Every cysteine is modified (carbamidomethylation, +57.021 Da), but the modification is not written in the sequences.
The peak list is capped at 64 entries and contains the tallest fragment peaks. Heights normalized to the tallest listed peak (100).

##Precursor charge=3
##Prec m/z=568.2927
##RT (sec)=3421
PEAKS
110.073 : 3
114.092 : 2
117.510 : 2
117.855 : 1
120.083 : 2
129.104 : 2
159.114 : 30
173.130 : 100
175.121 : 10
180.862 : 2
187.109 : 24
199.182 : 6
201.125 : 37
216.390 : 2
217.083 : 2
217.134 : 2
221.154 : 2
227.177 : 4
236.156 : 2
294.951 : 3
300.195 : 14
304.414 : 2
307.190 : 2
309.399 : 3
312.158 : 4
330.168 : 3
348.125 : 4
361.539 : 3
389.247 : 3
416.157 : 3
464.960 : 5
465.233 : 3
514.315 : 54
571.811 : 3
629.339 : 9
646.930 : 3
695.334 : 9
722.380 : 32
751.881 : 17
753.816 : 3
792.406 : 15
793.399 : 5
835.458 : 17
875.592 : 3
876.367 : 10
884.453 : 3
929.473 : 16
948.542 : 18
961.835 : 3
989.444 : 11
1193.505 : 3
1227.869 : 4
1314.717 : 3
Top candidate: SLLSQ(deam)MLHYDPNKR
Probability correct: 0.99
Modified residues: deamidation on Q5
Chemical formula: C74H119N21O23S
Calculated mass: 1701.8508 Da
Precursor mass error: +3.2 ppm
Intensity explained: 57%
Protein: Cyclin-dependent kinase 2 (CDK2, P24941)
Observed mass: 1701.856 Da
Fragment annotation:
m/z 110.073: imm. H
m/z 173.130: a2
m/z 175.121: y1
m/z 199.182: internal LL-CO
m/z 201.125: b2
m/z 217.083: internal SQ(deam)
m/z 227.177: internal LL
m/z 312.158: internal LSQ(deam)-H2O
m/z 330.168: internal LSQ(deam)
m/z 348.125: internal SQ(deam)M
m/z 416.157: internal HYD
m/z 465.233: y7++
m/z 514.315: y4
m/z 629.339: y5
m/z 695.334: y11++
m/z 751.881: y12++
m/z 792.406: y6
m/z 929.473: y7

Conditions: This sample is of Homo sapiens origin. The digest was prepared with trypsin. Fragmentation used: HCD.